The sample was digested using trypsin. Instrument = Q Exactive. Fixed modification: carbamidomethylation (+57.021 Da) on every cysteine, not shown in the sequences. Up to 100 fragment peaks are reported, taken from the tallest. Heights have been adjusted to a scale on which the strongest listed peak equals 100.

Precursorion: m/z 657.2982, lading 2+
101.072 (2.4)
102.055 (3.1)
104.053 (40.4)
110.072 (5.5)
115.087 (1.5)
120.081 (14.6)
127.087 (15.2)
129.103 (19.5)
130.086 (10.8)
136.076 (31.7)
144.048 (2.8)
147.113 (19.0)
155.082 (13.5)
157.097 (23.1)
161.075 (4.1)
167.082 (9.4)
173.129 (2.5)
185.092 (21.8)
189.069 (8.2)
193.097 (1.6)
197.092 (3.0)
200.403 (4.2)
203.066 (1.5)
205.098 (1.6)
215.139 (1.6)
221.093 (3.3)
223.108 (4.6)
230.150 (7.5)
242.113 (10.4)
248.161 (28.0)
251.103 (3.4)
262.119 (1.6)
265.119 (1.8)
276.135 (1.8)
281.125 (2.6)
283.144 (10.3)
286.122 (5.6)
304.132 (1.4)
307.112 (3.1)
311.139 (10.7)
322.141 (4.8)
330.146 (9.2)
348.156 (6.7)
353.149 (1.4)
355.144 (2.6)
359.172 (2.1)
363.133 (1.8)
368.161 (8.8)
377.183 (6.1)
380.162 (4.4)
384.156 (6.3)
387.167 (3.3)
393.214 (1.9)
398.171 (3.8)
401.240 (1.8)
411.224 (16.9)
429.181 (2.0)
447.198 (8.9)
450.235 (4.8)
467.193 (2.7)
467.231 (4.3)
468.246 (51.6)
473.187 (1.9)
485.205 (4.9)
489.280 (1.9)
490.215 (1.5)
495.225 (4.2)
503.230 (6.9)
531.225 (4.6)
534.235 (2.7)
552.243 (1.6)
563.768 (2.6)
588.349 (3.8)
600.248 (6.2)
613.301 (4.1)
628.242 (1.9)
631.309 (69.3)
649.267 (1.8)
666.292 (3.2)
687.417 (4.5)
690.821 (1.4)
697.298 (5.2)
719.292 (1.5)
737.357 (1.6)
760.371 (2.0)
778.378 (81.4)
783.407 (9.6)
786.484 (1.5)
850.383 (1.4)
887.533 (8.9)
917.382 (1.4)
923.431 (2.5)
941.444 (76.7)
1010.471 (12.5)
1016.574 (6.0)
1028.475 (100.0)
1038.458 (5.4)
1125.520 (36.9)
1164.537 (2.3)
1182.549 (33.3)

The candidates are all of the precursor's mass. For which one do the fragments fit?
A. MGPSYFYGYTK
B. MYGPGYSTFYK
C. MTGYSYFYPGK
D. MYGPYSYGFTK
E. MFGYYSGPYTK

The answer is A, MGPSYFYGYTK.

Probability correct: 0.99
Assigned peaks:
y8 1028.475
y6 778.378
y7 941.444
y5 631.309
y4 468.246
imm M 104.053
y9 1125.520
y10 1182.549
imm Y 136.076
y2 248.161
int. PS-CO 157.097
int. PS 185.092
y1-H2O 129.103
y1 147.113
y3 411.224
int. GP-CO 127.087
imm F 120.081
int. GP 155.082
y8-H2O 1010.471
y1-NH3 130.086
int. YF 311.139
int. GPS 242.113
int. YF-CO 283.144
int. PS-H2O 167.082
int. PSY-H2O 330.146
int. FYG 368.161
b2 189.069
y2-H2O 230.150
int. PSY 348.156
int. YGY 384.156
b3 286.122
int. YGYT 485.205
int. GYT 322.141
y4-H2O 450.235
int. YFYG 531.225
int. SY-CO 223.108
int. SYF-H2O 380.162
int. PSYF 495.225
a2 161.075
y5-H2O 613.301
int. SYF 398.171
int. SY 251.103
int. YG 221.093
b4-H2O 355.144
y7-H2O 923.431
y10-H2O 1164.537
y6-H2O 760.371
y3-H2O 393.214
int. YT 265.119
int. YG-CO 193.097
int. GYT-H2O 304.132